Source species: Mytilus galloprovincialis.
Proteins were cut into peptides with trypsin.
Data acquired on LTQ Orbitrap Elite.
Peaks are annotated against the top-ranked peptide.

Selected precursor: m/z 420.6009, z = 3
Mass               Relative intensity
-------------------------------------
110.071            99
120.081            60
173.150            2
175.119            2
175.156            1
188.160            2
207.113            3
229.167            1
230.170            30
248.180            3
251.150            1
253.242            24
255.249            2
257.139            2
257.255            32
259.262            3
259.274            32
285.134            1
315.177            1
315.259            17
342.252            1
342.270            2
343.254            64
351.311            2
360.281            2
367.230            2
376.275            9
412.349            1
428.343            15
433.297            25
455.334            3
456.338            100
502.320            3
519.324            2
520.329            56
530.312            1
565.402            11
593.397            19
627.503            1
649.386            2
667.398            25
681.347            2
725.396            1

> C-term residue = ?
K, that is, lysine.

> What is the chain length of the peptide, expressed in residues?
It has 7 residues.

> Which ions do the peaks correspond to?
y1+ +K(+229.16) = 376.28; y2+ +G = 433.30; y3+ +S = 520.33; y4+ +F = 667.40; b1+ +(+229.16)-L = 343.25; b2+ +L = 456.34; b3+ +H = 593.40; y3-H2O+ = 502.32; y4-H2O+ = 649.39; a1+ = 315.26; a2+ = 428.34; a3+ = 565.40; internal-LH = 251.15; internal-HF-CO = 257.14; internal-HF = 285.13; imm(H) = 110.07; imm(F) = 120.08; tag ion = 230.17

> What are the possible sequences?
{"(+229.16)-LLHFSGK(+229.16)": "confident, 99%"}

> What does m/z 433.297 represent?
It is y2+ at m/z 433.297: the last 2 residues (GK), charge 1+.

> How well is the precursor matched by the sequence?
The calculated m/z is 420.6007, so the error is +0.4 ppm.

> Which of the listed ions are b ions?
b1, b2 and b3.